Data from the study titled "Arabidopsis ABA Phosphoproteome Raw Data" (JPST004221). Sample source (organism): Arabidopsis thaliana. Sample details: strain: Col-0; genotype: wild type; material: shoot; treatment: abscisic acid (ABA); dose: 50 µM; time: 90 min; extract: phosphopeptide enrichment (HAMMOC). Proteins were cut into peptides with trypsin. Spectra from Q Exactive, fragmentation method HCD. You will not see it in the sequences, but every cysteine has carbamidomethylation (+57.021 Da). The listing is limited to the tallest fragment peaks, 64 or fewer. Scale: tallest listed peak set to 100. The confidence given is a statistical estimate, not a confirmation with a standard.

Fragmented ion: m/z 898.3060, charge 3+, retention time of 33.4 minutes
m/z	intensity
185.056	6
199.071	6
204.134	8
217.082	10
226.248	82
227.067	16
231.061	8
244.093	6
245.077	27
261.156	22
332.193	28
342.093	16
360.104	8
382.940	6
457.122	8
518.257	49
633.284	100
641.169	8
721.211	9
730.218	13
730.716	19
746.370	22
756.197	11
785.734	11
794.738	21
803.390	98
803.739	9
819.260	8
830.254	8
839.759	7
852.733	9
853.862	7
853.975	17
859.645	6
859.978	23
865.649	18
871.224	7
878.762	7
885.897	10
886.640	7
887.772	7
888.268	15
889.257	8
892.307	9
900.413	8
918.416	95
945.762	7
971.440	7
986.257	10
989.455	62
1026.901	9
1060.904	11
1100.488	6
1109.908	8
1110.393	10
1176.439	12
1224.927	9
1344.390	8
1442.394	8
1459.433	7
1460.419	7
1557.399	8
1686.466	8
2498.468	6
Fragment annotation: y2+ 204.134, y3+ 261.156, y4+ 332.193, y6+ 518.257, y7+ 633.284, y8+ 746.370, y9+ 803.390, y10+ 918.416, y11+ 989.455, y17++ 853.862, y23++ 1224.927, b2+ 245.077, b3+ 360.104, b14++ 852.733, b16++ 945.762, y10-H2O+ 900.413, y11-H2O+ 971.440, y12-H2O+ 1100.488, y21-H3PO4++ 1060.904, b2-H2O+ 227.067, b3-H2O+ 342.093, b4-H2O+ 457.122, b13-H2O+ 1557.399, b14-H3PO4++ 803.739, a2+ 217.082, parent-H3PO4+++ 865.649, parent-H2O+++ 892.307, int. DD 231.061, int. ADG 244.093
Assignment: EDDDS[Phospho]DDDDKDDDEADGLDGEAGGK (99%)
PTMs: phosphorylation on S5; Error: +0.8 ppm; Intensity explained: 63%; Backbone bonds with an ion: 12 of 24; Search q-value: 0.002; Source protein: Nascent polypeptide-associated complex subunit alpha-like protein 1 (At3g12390, Q9LHG9); Protein's organism: Arabidopsis thaliana; Residues whose order the peaks leave open: E1-D2, D4-D8, D9-E14, G20-E21, G24-K25